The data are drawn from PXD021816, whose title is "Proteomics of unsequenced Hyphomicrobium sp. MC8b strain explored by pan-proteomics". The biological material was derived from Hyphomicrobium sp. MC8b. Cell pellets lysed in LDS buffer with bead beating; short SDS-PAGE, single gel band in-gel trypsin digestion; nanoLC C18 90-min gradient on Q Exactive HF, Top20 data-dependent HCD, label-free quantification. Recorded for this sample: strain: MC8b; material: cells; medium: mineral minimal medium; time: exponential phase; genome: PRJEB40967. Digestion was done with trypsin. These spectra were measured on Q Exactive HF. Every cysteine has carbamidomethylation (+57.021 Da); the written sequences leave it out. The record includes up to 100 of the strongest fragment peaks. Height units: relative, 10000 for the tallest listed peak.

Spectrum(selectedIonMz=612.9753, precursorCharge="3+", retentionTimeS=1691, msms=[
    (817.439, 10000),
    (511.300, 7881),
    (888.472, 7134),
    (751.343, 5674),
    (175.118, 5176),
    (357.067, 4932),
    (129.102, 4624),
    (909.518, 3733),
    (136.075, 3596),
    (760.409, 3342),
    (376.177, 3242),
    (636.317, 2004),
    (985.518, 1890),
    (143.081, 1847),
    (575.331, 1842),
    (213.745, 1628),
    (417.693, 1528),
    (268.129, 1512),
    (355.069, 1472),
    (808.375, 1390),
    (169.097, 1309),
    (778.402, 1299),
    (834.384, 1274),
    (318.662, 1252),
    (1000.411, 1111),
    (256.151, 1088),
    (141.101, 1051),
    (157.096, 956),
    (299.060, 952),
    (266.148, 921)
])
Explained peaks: 817.439 = y9, 888.472 = y10, 751.343 = b6, 175.118 = y1, 760.409 = y8, 376.177 = b6++, 636.317 = b5, 985.518 = y11, 575.331 = y5, 417.693 = b7-H2O++, 169.097 = int(PA), 834.384 = b7-H2O, 318.662 = b5++, 141.101 = int(PA-CO)
Candidates, best first:
- HRQVDDTPAGGGAGMVLR (90%)
PTMs: none | Theoretical neutral mass: 1835.9061 Da | Mass error: -1.1 ppm | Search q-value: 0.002 | Residues whose order the peaks leave open: H1-D5, G11-A13, G14-L17